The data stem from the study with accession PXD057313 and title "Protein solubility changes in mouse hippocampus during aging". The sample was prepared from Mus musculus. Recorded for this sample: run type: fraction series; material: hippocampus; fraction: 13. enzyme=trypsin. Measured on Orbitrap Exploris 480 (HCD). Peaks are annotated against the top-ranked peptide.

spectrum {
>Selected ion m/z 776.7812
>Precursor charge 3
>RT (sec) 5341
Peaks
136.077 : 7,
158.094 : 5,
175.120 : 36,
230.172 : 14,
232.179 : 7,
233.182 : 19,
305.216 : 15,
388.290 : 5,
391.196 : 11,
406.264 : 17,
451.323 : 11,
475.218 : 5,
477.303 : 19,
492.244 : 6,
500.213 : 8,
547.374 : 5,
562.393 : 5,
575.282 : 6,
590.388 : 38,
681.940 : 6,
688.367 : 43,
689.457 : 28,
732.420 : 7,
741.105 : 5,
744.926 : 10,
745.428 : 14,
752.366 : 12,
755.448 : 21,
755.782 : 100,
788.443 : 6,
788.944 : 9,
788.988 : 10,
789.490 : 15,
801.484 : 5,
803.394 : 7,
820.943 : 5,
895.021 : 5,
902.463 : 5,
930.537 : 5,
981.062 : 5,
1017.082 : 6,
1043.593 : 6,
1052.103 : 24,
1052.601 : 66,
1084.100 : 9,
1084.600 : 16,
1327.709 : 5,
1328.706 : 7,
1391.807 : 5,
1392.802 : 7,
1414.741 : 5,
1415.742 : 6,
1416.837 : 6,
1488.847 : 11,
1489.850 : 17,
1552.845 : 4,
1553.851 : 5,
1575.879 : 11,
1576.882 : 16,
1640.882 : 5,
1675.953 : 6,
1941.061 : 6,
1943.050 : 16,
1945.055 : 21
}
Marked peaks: 175.120 = y(1) +R | 391.196 = y(3) +SE | 492.244 = y(4) +T | 752.366 = y(6) +LM(+15.99) | 1552.845 = y(11) | 406.264 = b(1) +(+304.21)-T | 477.303 = b(2) +A | 590.388 = b(3) +L | 689.457 = b(4) +V | 681.940 = b(8)(2+) | 788.988 = b(10)(2+) +VD | 158.094 = y(1)-17 | 475.218 = y(4)-17 | 575.282 = y(5)-64 | 688.367 = y(6)-64 | 803.394 = y(7)-64 | 902.463 = y(8)-64 | 1488.847 = y(11)-64 | 1575.879 = y(12)-64 | 562.393 = a(3) | 755.448 = precursor-64(3+) | 801.484 = internal PGK(+304.21)VD | 305.216 = intact tag | 789.490 = b(10)(2+) 13C | 1489.850 = y(11)-64 13C | 1553.851 = y(11) 13C | 1576.882 = y(12)-64 13C
Best match: (+304.21)-TALVSPGK(+304.21)VDLM(+15.99)TSER (confidence 0.99)
Formula: C88[13C]14H176N22[15N]4O32S
Monoisotopic mass: 2327.3016 Da
Error: +8.7 ppm
Backbone bonds with an ion: 10 of 15
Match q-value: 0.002
Source protein: G protein-regulated inducer of neurite outgrowth 1 (Gprin1, Q3UNH4)